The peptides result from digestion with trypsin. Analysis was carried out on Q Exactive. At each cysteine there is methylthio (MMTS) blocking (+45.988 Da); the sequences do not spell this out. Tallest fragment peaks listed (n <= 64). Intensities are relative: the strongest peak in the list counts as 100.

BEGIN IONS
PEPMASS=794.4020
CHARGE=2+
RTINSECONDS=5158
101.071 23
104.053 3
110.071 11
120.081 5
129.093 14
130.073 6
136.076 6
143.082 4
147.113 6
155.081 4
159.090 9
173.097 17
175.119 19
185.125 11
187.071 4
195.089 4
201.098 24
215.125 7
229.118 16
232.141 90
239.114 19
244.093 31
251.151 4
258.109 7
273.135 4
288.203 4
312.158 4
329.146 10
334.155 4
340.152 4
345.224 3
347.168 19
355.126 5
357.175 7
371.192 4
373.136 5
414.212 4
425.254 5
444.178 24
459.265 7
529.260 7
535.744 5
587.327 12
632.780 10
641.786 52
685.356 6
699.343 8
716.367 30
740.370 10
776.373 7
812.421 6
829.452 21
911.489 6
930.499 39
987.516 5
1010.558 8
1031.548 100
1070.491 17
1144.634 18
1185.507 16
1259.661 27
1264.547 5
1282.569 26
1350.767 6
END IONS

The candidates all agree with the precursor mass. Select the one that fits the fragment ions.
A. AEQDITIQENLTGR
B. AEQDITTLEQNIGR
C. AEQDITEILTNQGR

B
In terms of matched b and y ions, the counts are 8 for A, 13 for B and 8 for C.

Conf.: confident
What each peak is: 101.071 imm(Q); 175.119 y1; 229.118 internal-DI; 232.141 y2; 244.093 internal-QD; 258.109 internal-EQ; 329.146 b3; 345.224 y3; 355.126 internal-EQD-H2O; 357.175 internal-QDI; 371.192 internal-LEQ; 373.136 internal-EQD; 444.178 b4; 459.265 y4; 587.327 y5; 685.356 y12-H2O(2+); 699.343 y6-NH3; 716.367 y6; 812.421 y7-NH3; 829.452 y7; 930.499 y8; 1031.548 y9; 1144.634 y10; 1259.661 y11